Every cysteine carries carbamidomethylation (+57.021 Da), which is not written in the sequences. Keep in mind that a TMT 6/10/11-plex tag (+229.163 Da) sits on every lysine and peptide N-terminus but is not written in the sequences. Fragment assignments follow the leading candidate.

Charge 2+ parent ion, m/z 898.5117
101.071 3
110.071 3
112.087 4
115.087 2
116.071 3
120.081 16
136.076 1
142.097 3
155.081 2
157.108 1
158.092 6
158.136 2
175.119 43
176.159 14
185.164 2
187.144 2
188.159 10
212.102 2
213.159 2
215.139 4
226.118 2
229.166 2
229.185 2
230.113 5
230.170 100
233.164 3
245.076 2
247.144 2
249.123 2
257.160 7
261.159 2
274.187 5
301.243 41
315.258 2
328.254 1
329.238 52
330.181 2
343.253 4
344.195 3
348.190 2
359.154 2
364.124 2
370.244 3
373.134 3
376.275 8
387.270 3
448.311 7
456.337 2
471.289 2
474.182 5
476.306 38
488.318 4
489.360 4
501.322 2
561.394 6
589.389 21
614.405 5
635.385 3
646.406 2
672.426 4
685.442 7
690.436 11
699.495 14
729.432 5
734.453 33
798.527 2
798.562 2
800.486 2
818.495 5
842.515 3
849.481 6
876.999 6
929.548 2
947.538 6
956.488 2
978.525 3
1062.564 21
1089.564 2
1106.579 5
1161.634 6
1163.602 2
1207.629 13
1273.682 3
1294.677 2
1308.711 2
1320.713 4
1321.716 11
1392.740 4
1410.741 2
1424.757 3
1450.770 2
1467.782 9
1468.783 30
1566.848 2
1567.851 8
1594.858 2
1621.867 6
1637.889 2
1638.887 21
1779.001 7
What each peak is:
mz,ion
175.119,y1
274.187,y2
387.270,y3
488.318,y4
635.385,y5
734.453,y6
849.481,y7
978.525,y8
1106.579,y9
1207.629,y10
1320.713,y11
1467.782,y12
329.238,b1
476.306,b2
589.389,b3
690.436,b4
818.495,b5
947.538,b6
1062.564,b7
1161.634,b8
1308.711,b9
157.108,y1-H2O
158.092,y1-NH3
257.160,y2-NH3
370.244,y3-NH3
471.289,y4-NH3
1089.564,y9-NH3
672.426,b4-H2O
800.486,b5-H2O
301.243,a1
448.311,a2
561.394,a3
185.164,int LV-CO
187.144,int IT-CO
212.102,int TQ-H2O
213.159,int LV
215.139,int IT
230.113,int TQ
233.164,int FI-CO
245.076,int ED
247.144,int VF
249.123,int FT
261.159,int FI
330.181,int VFT-H2O
348.190,int VFT
359.154,int TQE
373.134,int QED
474.182,int TQED
101.071,Imm-Q
112.087,Imm-R-NH3
120.081,Imm-F
230.170,intact tag
Leading candidate: VFITQEDVFTLVR 99%
Modified residues: only the fixed ones | Chemical formula: C81[13C]4H135N18[15N]O23 | Explained intensity: 70% | Backbone bonds with an ion: 12 of 12 | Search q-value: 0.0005 | Protein: tRNA (cytosine(34)-C(5))-methyltransferase (NEMVEDRAFT_v1g20689, A7SAM8) | Taxon: Nematostella vectensis | Precursor neutral mass: 1795.009 Da

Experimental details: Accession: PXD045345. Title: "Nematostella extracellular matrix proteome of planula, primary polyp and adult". The sample was taken from Nematostella vectensis. Sample conditions: material: decellularized mesoglea (extracellular matrix). Cleaved with trypsin. Tandem mass spectra were obtained on Q Exactive.